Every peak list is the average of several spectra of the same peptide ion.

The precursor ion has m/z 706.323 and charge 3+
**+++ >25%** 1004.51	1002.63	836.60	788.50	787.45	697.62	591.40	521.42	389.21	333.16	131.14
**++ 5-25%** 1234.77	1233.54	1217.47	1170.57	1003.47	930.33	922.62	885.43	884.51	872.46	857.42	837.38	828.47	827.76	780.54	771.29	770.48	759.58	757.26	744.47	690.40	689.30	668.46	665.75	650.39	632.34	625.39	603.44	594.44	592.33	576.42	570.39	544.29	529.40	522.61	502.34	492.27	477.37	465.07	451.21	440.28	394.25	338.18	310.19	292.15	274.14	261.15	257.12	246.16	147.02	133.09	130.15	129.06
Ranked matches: {"IC[Carbamidomethyl]GDPGHFTQGC[Carbamidomethyl]PSTLGANK": "99%"}
Chemical formula: C88H137N27O30S2
Bond coverage: 14 of 19
Order taken from the database: G3-D4, P5-G6, H7-F8, T9-Q10, G17-A18
Annotation: 836.60 is y16++ | 787.45 is y8+ | 1002.63 is y19++ | 788.50 is y8+ isotope | 131.14 is y2++ | 389.21 is y4+ | 1004.51 is y10+ | 129.06 is y1-H2O+ | 274.14 is b2+ | 922.62 is y18++ | 1233.54 is y12+ | 665.75 is b12++ | 261.15 is y2+ | 759.58 is y14++ | 603.44 is y6+ | 394.25 is y8++ | 502.34 is y5+ | 690.40 is y7+ | 884.51 is b17-H2O++ or b8+ | 1170.57 is b11+ | 147.02 is y1+ | 246.16 is a2+

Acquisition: The sample material stems from Zea mays. For these spectra the fragmentation method was HCD. Expect fragment mass errors of up to 0.5 m/z.